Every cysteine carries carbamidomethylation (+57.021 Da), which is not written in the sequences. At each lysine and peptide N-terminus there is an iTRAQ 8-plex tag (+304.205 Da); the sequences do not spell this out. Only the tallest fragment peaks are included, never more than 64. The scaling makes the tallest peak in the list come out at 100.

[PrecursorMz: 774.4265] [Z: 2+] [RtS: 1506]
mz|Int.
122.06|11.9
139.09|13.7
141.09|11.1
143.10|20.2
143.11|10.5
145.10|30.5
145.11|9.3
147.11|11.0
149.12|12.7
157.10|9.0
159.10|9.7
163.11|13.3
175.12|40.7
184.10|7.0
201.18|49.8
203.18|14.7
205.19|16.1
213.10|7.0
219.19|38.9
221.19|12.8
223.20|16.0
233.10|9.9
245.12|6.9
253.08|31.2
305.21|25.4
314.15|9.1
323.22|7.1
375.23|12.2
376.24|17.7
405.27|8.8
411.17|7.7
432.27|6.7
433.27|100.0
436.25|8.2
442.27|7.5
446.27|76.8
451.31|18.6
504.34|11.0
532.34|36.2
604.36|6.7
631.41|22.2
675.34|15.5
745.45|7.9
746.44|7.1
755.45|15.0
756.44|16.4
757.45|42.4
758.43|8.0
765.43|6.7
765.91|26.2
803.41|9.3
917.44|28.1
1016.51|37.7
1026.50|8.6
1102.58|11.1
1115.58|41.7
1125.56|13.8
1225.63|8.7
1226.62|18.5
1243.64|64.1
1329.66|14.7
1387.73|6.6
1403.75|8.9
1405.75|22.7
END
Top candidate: QVVNQGGDALSR (high, 99%)
Modifications: only the fixed ones
Molecular formula: C57[13C]7H110N21[15N]O22
Theoretical neutral mass: 1546.8370 Da
Mass error: +0.9 ppm
Matched intensity: 40%
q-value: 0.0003
From protein: Dystonin (C7M84_001424, A0A423TTR8)
Organism: Penaeus vannamei
Stretches of unproven order: G6-D8, L10-S11
Peak assignments: 175.12 = y1 | 245.12 = y2-17 | 375.23 = y3 | 405.27 = a1 | 433.27 = b1 | 446.27 = y4 | 504.34 = a2 | 532.34 = b2 | 631.41 = b3 | 675.34 = y7 | 745.45 = b4 | 765.43 = parent-18(2+) | 765.91 = parent-17(2+) | 803.41 = y8 | 917.44 = y9 | 1016.51 = y10 | 1102.58 = b8 | 1115.58 = y11

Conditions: The sample originates from Penaeus vannamei. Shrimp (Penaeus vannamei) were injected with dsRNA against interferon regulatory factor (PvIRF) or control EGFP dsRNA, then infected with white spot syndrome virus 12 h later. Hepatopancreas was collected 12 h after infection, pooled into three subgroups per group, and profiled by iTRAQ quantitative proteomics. The sample: material: hepatopancreas; treatment: white spot syndrome virus infection; time: 12 h post infection. The peptides come from proteins digested with trypsin. Instrument used: Q Exactive HF.